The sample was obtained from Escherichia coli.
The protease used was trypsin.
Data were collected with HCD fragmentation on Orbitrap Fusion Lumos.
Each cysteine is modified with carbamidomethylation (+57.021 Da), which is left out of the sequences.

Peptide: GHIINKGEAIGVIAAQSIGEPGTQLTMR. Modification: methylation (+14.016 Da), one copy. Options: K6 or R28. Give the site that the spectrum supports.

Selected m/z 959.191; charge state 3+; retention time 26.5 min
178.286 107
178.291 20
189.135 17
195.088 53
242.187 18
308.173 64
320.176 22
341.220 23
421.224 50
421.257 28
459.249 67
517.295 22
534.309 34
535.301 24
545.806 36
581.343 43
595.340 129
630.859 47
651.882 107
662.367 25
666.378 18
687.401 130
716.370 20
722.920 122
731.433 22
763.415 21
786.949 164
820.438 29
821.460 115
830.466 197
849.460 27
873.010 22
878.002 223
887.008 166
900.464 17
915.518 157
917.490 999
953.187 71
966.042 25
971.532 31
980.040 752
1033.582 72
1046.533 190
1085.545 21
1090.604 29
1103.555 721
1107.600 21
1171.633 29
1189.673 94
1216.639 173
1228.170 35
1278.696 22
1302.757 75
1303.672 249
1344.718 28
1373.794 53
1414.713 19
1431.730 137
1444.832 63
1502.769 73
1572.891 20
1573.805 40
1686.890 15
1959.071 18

Ion evidence (b20 2+ at 980.040, y10 at 1103.555 and y12 at 1303.672) fits R28, not K6. The peptide is GHIINKGEAIGVIAAQSIGEPGTQLTMR[+14.0157], with the modification on R28.

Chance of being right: 0.90
Assignments:
189.14  y1
320.18  y2
421.22  y3
534.31  y4
662.37  y5
763.42  y6
820.44  y7
917.49  y8
459.25  y8 2+
1046.53  y9
1103.56  y10
1216.64  y11
1303.67  y12
1431.73  y13
716.37  y13 2+
1502.77  y14
1573.81  y15
1686.89  y16
195.09  b2
308.17  b3
421.26  b4
535.30  b5
849.46  b8
1033.58  b10
517.30  b10 2+
1090.60  b11
545.81  b11 2+
1189.67  b12
595.34  b12 2+
1302.76  b13
651.88  b13 2+
1373.79  b14
687.40  b14 2+
1444.83  b15
722.92  b15 2+
1572.89  b16
786.95  b16 2+
830.47  b17 2+
887.01  b18 2+
915.52  b19 2+
1959.07  b20
980.04  b20 2+
1107.60  b23 2+
1171.63  b24 2+
1228.17  b25 2+
1278.70  b26 2+
900.46  y8-NH3
1085.55  y10-H2O
1414.71  y13-NH3
821.46  b17-H2O 2+
878.00  b18-H2O 2+
971.53  b20-NH3 2+
953.19  p-H2O 3+
341.22  int(IIN)